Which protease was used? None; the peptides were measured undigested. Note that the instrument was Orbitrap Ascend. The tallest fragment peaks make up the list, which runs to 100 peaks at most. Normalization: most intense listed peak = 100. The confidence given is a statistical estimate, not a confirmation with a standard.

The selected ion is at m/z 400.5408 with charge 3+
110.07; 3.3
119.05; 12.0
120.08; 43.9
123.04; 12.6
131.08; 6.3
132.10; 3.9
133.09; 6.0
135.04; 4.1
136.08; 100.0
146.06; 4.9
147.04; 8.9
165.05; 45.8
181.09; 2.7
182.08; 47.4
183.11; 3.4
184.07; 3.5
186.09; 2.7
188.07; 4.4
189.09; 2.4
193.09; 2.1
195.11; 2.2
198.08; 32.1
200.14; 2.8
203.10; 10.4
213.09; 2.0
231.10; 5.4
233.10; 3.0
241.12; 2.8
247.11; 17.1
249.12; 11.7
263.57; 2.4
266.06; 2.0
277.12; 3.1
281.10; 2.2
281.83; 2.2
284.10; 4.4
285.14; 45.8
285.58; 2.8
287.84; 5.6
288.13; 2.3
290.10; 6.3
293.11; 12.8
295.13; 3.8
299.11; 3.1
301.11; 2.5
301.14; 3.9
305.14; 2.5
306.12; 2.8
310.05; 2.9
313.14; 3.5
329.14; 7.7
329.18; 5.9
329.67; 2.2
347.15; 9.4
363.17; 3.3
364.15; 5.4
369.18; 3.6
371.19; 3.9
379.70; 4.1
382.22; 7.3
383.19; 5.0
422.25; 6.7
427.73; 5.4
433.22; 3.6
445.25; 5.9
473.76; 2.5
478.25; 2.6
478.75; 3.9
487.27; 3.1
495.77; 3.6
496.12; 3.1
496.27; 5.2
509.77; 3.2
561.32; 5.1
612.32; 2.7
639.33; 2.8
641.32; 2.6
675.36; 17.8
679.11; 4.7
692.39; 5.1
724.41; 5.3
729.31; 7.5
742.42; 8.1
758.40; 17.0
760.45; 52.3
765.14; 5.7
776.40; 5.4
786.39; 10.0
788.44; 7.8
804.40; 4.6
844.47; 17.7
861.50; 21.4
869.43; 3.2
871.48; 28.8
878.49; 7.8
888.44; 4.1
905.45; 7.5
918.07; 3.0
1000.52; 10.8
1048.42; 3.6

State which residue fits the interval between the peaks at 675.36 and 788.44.
They sit 113.08 apart, and that matches leucine or isoleucine (L/I) (residue mass 113.08).

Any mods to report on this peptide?
No reportable modification.

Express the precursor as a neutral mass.
In daltons, 1198.601, from (m/z − 1.00728) × 3.

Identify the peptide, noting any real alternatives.
FERKNITEY
Match confidence: 99%

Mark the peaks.
120.08,immonium F
136.08,immonium Y
182.08,y1
249.12,a2
277.12,b2
293.11,y2-H2O
329.18,b5-H2O²⁺
329.67,b5-NH3²⁺
433.22,b3
445.25,b7²⁺
509.77,b8²⁺
561.32,b4
675.36,b5
760.45,a6
788.44,b6
871.48,b7-H2O
1000.52,b8-H2O

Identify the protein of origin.
ATP-dependent DNA helicase Q1 (RECQL, P46063), residues 484 to 492.